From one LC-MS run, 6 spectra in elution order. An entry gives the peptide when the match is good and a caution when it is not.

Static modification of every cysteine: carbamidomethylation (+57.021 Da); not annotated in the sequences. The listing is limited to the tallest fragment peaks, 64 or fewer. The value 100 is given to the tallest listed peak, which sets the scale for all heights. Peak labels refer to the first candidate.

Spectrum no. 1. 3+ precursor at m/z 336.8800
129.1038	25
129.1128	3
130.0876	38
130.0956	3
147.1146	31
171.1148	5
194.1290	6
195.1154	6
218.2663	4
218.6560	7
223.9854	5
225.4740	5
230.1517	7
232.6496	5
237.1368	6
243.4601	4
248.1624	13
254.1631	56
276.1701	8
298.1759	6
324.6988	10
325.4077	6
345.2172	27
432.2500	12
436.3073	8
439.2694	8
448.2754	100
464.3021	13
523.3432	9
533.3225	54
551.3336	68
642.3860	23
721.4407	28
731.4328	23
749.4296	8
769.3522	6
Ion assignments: 147.1146 -> y1, 248.1624 -> y2, 345.2172 -> y3, 432.2500 -> y4, 642.3860 -> y6, 448.2754 -> y8^2+, 464.3021 -> b4, 129.1038 -> y1-18, 130.0876 -> y1-17, 230.1517 -> y2-18, 439.2694 -> y8-18^2+, 436.3073 -> a4, 254.1631 -> int PR, 551.3336 -> int PRPLS
Proposed peptide: IPRPLSPTK 50%; alternatively LPRPLSPTK 50%
The I/L forms fit the peaks equally well.

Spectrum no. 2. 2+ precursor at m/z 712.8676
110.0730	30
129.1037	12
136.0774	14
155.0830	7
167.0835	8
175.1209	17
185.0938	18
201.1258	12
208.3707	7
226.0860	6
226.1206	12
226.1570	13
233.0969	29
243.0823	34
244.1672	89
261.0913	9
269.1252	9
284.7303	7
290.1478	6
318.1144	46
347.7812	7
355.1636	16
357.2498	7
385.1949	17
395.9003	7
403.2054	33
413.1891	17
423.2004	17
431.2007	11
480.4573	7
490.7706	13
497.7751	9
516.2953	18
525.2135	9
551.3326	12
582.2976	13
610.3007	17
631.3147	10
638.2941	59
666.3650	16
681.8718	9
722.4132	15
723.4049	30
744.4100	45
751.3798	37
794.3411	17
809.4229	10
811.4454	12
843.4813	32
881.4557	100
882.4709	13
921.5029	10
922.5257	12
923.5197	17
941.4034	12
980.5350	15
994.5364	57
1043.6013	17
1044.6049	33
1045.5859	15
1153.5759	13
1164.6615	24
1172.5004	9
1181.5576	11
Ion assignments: 244.1672 -> y2, 357.2498 -> y3, 551.3326 -> y5, 666.3650 -> y6, 881.4557 -> y8, 994.5364 -> y9, 497.7751 -> y9^2+, 1164.6615 -> y11, 261.0913 -> b2, 318.1144 -> b3, 431.2007 -> b4, 631.3147 -> b6, 1181.5576 -> b11, 129.1037 -> y1-18, 226.1570 -> y2-18, 243.0823 -> b2-18, 413.1891 -> b4-18, 233.0969 -> a2, 403.2054 -> a4, 1153.5759 -> a11, 423.2004 -> int N[Deamidated]GHI, 110.0730 -> H immonium
Proposed peptide: EMGLLSQN[Deamidated]GHIPK 98%
Precursor error: +5.4 ppm | Bond coverage: 9 of 12

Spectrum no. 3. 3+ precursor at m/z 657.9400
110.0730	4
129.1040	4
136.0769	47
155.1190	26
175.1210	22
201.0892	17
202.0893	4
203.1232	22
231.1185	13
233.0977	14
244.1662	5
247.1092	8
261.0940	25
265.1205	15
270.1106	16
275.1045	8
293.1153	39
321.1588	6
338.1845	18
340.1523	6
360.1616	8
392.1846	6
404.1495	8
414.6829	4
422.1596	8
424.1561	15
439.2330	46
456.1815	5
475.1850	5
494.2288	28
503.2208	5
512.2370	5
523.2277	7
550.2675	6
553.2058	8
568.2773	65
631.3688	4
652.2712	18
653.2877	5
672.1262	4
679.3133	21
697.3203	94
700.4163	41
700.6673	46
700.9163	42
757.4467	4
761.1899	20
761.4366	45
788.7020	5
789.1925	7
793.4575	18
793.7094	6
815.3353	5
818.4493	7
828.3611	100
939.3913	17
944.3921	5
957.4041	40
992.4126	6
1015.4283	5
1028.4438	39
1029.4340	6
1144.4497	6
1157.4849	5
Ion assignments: 175.1210 -> y1, 338.1845 -> y2, 439.2330 -> y3, 568.2773 -> y4, 697.3203 -> y5, 828.3611 -> y6, 414.6829 -> y6^2+, 957.4041 -> y7, 1028.4438 -> y8, 1157.4849 -> y9, 231.1185 -> b2, 360.1616 -> b3, 523.2277 -> b4, 652.2712 -> b5, 815.3353 -> b6, 1144.4497 -> b9, 321.1588 -> y2-17, 550.2675 -> y4-18, 679.3133 -> y5-18, 939.3913 -> y7-18, 203.1232 -> a2, 201.0892 -> int EA, 233.0977 -> int ME-28, 247.1092 -> int TY-18, 261.0940 -> int ME, 265.1205 -> int TY, 275.1045 -> int EY-18, 293.1153 -> int EY, 404.1495 -> int EYE-18, 422.1596 -> int EYE, 424.1561 -> int MEY, 456.1815 -> int YEY, 136.0769 -> Y immonium
Proposed peptide: VMEYEYEAEMEETYR 99%
Precursor error: +3.4 ppm | Bond coverage: 13 of 14

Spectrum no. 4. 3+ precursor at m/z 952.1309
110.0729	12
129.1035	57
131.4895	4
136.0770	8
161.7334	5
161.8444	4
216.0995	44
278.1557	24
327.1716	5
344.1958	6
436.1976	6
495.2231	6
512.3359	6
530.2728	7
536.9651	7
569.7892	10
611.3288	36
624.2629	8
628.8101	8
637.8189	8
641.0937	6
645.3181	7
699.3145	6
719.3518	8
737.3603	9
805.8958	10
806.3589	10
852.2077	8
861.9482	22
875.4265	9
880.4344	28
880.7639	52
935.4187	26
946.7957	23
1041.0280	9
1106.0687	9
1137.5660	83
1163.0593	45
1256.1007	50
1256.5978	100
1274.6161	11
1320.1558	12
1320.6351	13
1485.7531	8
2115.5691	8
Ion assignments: 278.1557 -> y2, 611.3288 -> y5, 1137.5660 -> y10, 637.8189 -> y11^2+, 719.3518 -> y12^2+, 1041.0280 -> y18^2+, 1163.0593 -> y20^2+, 1256.1007 -> y21^2+, 1320.1558 -> y22^2+, 880.4344 -> y22^3+, 216.0995 -> b2, 344.1958 -> b3, 530.2728 -> b4, 129.1035 -> y1-18, 628.8101 -> y11-18^2+, 327.1716 -> b3-17, 110.0729 -> H immonium, 136.0770 -> Y immonium, 880.7639 -> y22^3+ M+1, 1256.5978 -> y21^2+ M+1
Proposed peptide: SQKWDEMNILATYHPADKDYGLMK 90%
Precursor error: +8.5 ppm | Bond coverage: 9 of 23

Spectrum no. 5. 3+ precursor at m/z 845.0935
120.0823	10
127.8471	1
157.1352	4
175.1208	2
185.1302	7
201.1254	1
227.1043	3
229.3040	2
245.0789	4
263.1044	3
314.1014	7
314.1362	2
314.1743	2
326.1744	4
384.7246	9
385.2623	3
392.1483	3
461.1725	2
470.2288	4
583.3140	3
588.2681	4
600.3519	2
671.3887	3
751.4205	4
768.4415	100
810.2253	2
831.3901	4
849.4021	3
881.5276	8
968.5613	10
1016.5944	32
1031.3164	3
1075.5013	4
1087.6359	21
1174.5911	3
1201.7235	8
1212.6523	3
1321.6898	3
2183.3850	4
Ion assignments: 175.1208 -> y1, 385.2623 -> y3, 600.3519 -> y5, 671.3887 -> y6, 768.4415 -> y7, 384.7246 -> y7^2+, 881.5276 -> y8, 968.5613 -> y9, 201.1254 -> b2, 849.4021 -> b8, 1075.5013 -> b10, 751.4205 -> y7-17, 831.3901 -> b8-18, 227.1043 -> int PE, 245.0789 -> int ED, 263.1044 -> int FD, 314.1362 -> int SPE, 326.1744 -> int PEV, 392.1483 -> int FDE, 588.2681 -> int PEVFD, 120.0823 -> F immonium
Proposed peptide: VTFGEDLSPEVFDESLPANTPLR 90%
Precursor error: +8.0 ppm | Bond coverage: 10 of 22

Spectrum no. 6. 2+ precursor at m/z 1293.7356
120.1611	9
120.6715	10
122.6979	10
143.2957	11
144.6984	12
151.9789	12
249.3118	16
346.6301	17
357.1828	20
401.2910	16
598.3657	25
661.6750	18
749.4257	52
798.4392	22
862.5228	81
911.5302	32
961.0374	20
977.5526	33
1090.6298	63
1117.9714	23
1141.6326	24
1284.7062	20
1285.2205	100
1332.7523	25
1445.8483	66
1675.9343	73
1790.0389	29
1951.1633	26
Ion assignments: 401.2910 -> y3, 749.4257 -> y6, 862.5228 -> y7, 977.5526 -> y8, 1090.6298 -> y9, 1332.7523 -> y11, 1445.8483 -> y12, 1675.9343 -> y14, 598.3657 -> b5, 798.4392 -> b7, 911.5302 -> b8, 1141.6326 -> b10, 1284.7062 -> prec-18^2+, 1285.2205 -> prec-17^2+, 357.1828 -> int IEN
Proposed peptide: KIENLEALTELEILDISFNLLR 90%
Precursor error: +9.7 ppm | Bond coverage: 10 of 21

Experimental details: The analysed material came from Homo sapiens. Proteolysis: trypsin. Fragmentation by HCD.